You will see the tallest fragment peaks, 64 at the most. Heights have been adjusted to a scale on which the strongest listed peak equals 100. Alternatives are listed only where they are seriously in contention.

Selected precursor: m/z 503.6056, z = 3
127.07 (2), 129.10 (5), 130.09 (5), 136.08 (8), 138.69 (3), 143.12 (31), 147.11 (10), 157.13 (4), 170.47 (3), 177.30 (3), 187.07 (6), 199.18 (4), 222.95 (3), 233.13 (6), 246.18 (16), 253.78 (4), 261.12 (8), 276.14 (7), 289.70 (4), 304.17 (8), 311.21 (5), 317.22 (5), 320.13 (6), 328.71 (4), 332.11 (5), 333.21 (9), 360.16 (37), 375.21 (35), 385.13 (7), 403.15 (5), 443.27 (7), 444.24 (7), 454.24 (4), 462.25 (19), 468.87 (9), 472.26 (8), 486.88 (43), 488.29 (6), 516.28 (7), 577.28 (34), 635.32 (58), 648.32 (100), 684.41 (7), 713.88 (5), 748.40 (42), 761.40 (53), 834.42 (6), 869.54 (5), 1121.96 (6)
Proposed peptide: M(ox)KVPYLLADESVK (99%)
Mods: oxidation on M1
Elemental formula: C68H113N15O21S
Calculated mass: 1507.7956 Da
Precursor mass error: -0.4 ppm
Explained intensity: 68%
Bond coverage: 11 of 12
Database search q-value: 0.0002
From protein: Light-harvesting protein (THSYN_31005, A0A2K8UIK7)
Protein positions: 1-13
Fragment ions:
ion	m/z
y6	648.32
b5	635.32
y7	761.40
b6	748.40
b3	375.21
y5	577.28
y4	462.25
y2	246.18
y1	147.11
y3	333.21
b4	472.26
imm(Y)	136.08
int. PY	261.12
b2	276.14
b6-64	684.41
y4-18	444.24
int. PY-28	233.13
int. KVPY	488.29
int. AD	187.07
int. ADES	403.15
int. DES	332.11
y1-18	129.10
y1-17	130.09
b3-64	311.21

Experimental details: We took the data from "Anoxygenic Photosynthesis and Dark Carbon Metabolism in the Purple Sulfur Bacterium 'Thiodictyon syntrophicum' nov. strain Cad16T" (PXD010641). Source species: Candidatus Thiodictyon syntrophicum str. Cad16. The sample: strain: Cad16T; genome: GCA_002813775.1; material: cells from in situ dialysis bag culture; medium: autotrophic Pfennig's medium II; setting: Lake Cadagno chemocline, in situ. Peptides were generated by digestion with trypsin. Note that the data were acquired on Q Exactive with HCD fragmentation.